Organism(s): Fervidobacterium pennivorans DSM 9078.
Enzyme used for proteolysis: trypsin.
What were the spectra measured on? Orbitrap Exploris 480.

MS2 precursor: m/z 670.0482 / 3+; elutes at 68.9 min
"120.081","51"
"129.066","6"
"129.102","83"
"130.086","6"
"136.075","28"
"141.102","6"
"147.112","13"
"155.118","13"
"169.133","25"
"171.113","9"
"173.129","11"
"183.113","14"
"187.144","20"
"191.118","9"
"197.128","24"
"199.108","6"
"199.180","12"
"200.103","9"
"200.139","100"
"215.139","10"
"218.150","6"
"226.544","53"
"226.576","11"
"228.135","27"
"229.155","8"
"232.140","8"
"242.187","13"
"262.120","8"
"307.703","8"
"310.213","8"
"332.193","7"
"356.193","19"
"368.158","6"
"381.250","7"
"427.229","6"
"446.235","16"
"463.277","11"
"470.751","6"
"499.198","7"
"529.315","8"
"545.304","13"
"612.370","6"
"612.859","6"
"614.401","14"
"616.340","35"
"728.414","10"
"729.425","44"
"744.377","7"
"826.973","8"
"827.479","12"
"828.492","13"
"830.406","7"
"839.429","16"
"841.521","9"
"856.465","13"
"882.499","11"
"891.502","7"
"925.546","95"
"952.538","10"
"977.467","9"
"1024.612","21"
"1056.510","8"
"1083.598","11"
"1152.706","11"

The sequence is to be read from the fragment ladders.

Precursor (3+) at m/z 670.0482: neutral mass 2007.123 Da.

Beginning at water plus a proton (19.018), read the y ions from the C-terminus:
y1 147.112: +128.094 = K
y2 218.150: +71.038 = A
y3 332.193: +114.043 = N
y4 446.235: +114.042 = N
y5 545.304: +99.069 = V
y6 616.340: +71.036 = A
y7 729.425: +113.085 = L/I
y8 828.492: +99.067 = V
y9 925.546: +97.054 = P
y10 1024.612: +99.066 = V
y11 1152.706: +128.094 = K
The last y ion falls 855.42 short of MH+, which corresponds to a stretch that the mass alone does not identify

b series, N-terminal end first, starting from the mass of a proton (1.007):
b2 228.135: +227.128 = a gap consistent with A + R, or L/I + N, or Q + V
b3 356.193: +128.058 = Q
b4 427.229: +71.036 = A
b? 1083.598: +656.369 = a stretch that the mass alone does not identify

Across the two ladders, b 427.229 to the complement of y 1152.706: 429.20 = a stretch that the mass alone does not identify

So far the sequence reads [gap 227.128]QA[gap 429.20]KVPVLAVNNAK, with masses in place of the unread parts. Any L could be I.

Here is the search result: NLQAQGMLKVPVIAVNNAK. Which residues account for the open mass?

NL weighs 227.127, for the gap of 227.128.
QGML weighs 429.205, for the gap of 429.20.
Peptide mass: 2007.130 Da (calculated).

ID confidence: 99%
Peak labels:
ion	m/z
y1-18	129.102
y1-17	130.086
y1	147.112
int(VP-28)	169.133
int(AV)	171.113
int(VP)	197.128
int(QA)	200.103
a2	200.139
y2	218.150
b2	228.135
int(LK)	242.187
int(PVI)	310.213
y3	332.193
b3	356.193
int(PVIA)	381.250
b4	427.229
y4	446.235
y9(2+)	463.277
y5	545.304
y6	616.340
y7	729.425
y16(2+)	826.973
y16(2+) 13C	827.479
y8	828.492
y17-17(2+)	882.499
y9	925.546
y10	1024.612
b10	1083.598
y11	1152.706